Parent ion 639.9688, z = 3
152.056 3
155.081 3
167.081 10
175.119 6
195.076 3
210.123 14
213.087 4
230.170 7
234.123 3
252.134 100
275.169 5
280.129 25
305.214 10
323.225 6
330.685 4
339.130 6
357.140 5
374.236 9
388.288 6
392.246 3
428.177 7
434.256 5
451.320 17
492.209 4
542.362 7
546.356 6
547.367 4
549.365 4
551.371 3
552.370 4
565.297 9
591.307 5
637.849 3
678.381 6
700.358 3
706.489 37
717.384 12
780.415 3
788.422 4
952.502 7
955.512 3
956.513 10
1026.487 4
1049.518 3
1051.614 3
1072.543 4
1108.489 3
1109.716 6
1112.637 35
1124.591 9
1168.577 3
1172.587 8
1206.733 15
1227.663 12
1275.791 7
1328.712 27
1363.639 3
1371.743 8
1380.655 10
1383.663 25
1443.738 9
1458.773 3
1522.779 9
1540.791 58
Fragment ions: y1 +K[TMTpro] = 451.32, y3 +VR = 706.49, y7 = 1112.64, y8 +D = 1227.66, y9 +T = 1328.71, y10 +D = 1443.74, y11 +P = 1540.79, y11-H2O = 1522.78, b3-H3PO4 = 280.13, b5-H3PO4 = 492.21, cleaved tag = 305.21
Proposed peptide: [Acetyl]-AS[Phospho]PPDTDGFSDVRK[TMTpro]
Estimated probability: 99%
Modifications: acetylation on the N-terminus, phosphorylation on S2 and a TMTpro tag on K14; Molecular formula: C73[13C]7H126N19[15N]2O31P; Monoisotopic mass: 1916.8842 Da; Mass error: +0.2 ppm; Share of listed intensity explained: 37%; Bonds covered: 7 of 13; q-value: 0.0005; Organism: Mus musculus; Measured neutral mass: 1916.885 Da; Order not shown by the fragments: A1-P3, G8-D11, V12-R13

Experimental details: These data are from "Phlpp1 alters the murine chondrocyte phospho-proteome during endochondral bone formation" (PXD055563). The sample was prepared from Mus musculus. Sample conditions: material: chondrocytes; extract: phosphopeptide enriched (Fe-NTA); fraction: 07. The peptides result from digestion with trypsin. Run on Orbitrap Fusion Lumos.